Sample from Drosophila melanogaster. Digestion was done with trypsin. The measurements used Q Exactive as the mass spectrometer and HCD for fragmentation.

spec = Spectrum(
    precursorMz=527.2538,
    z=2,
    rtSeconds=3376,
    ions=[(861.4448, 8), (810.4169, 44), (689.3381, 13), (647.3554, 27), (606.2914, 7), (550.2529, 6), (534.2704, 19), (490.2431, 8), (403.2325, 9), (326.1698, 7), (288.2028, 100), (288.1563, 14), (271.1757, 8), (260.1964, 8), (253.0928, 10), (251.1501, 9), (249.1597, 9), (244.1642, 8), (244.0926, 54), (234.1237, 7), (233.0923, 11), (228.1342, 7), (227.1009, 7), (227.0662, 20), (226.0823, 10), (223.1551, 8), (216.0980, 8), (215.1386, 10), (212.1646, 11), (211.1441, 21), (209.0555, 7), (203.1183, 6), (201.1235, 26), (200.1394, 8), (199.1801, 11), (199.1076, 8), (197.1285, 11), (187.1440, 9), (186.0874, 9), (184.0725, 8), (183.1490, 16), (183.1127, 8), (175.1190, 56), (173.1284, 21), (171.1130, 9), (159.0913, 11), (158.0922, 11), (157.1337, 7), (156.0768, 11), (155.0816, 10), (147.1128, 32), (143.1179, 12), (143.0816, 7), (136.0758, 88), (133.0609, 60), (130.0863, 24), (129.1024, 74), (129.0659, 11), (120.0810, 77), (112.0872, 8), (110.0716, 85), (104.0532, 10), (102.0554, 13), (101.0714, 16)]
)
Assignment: DQYLMDLR
How sure: confident, 99%
Runners-up: none in contention
PTMs: none | Chemical formula: C45H72N12O15S | Mass error: -2.9 ppm | Share of listed intensity explained: 39% | Observed mass: 1052.493 Da | Residues whose order the peaks leave open: D1-Q2
Peak assignments: 101.0714 Imm-Q, 104.0532 Imm-M, 112.0872 Imm-R-17, 136.0758 Imm-Y, 158.0922 y(1)-17, 175.1190 y(1), 216.0980 a(2), 226.0823 b(2)-18, 227.0662 b(2)-17, 244.0926 b(2), 271.1757 y(2)-17, 288.2028 y(2), 403.2325 y(3), 534.2704 y(4), 647.3554 y(5), 810.4169 y(6)